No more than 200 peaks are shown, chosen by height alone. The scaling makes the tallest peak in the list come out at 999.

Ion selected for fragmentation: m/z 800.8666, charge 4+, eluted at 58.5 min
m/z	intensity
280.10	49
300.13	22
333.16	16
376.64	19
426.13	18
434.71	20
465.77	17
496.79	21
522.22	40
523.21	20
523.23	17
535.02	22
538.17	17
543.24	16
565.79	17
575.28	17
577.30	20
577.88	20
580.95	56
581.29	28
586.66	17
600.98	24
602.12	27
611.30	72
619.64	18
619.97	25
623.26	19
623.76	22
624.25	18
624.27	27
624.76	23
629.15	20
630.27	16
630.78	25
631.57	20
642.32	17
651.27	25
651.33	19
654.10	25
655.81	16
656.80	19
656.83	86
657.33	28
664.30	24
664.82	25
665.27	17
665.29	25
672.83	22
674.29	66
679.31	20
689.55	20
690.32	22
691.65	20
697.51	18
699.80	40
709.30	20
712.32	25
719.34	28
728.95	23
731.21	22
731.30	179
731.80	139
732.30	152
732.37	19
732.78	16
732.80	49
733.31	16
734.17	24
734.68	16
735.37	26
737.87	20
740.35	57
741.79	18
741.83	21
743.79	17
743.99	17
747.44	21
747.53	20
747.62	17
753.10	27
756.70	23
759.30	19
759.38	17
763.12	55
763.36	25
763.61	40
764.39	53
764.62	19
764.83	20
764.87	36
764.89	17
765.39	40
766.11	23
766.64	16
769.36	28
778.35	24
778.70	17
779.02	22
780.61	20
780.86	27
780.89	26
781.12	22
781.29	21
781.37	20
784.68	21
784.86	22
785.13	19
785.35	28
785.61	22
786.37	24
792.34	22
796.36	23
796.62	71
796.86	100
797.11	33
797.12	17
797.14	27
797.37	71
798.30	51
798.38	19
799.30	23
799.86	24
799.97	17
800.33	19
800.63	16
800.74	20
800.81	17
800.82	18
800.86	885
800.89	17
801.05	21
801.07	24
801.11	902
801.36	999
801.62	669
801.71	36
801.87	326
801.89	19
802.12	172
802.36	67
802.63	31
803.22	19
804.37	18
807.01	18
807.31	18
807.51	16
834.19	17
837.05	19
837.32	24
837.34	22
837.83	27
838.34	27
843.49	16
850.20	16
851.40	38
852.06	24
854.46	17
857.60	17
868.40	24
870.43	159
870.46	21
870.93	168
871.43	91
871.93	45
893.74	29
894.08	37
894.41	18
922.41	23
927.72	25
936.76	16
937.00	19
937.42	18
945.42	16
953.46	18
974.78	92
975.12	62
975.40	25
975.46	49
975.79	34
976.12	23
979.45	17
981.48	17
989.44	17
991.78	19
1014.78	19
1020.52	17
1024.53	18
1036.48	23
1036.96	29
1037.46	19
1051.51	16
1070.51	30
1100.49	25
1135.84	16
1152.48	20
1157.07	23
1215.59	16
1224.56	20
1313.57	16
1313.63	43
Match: C(triox)KLEEM(ox)GFKDTDPDSKPFSLQETYEAK (prob. 0.40)
Measured neutral mass: 3199.437 Da
Ions assigned: 611.30 y5, 740.35 y6, 868.40 y7, 434.71 y7++, 981.48 y8, 1215.59 y10, 656.83 y11++, 764.39 y13++, 870.43 y15++, 893.74 y23+++, 936.76 y24+++, 763.12 y26++++, 280.10 b2, 522.22 b4, 651.27 b5, 798.30 b6, 623.26 b10++, 731.30 b12++, 837.34 b14++, 630.27 b16+++, 778.35 b20+++, 851.40 y7-NH3, 1051.51 y9-NH3, 837.32 b7-H2O, 665.27 b11-NH3++, 784.86 prec-CH4SO++++, 796.36 prec-H2O++++, 796.62 prec-NH3++++, 800.86 prec++++, 523.23 b4 iso1, 623.76 b10++ iso1, 624.27 b10++ iso2, 657.33 y11++ iso1, 731.80 b12++ iso1, 796.86 prec-NH3++++ iso1, 797.11 prec-NH3++++ iso2, 797.12 prec-NH3++++ iso2, 799.30 b6 iso1, 837.83 b14++ iso1, 870.93 y15++ iso1, 871.43 y15++ iso2, 871.93 y15++ iso3, 894.08 y23+++ iso1, 894.41 y23+++ iso2

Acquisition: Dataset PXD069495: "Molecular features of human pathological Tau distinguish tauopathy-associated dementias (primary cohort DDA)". The sample under study is from Homo sapiens. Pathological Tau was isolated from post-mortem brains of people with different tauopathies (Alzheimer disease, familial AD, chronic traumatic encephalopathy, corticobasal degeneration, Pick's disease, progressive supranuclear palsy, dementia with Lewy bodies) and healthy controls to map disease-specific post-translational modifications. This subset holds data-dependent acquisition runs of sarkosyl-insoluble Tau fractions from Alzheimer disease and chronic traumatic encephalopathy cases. Conditions of this sample: material: cerebral cortex; clinical group: chronic traumatic encephalopathy; extract: sarkosyl-insoluble fraction. Proteolysis: trypsin. Spectra from timsTOF Pro.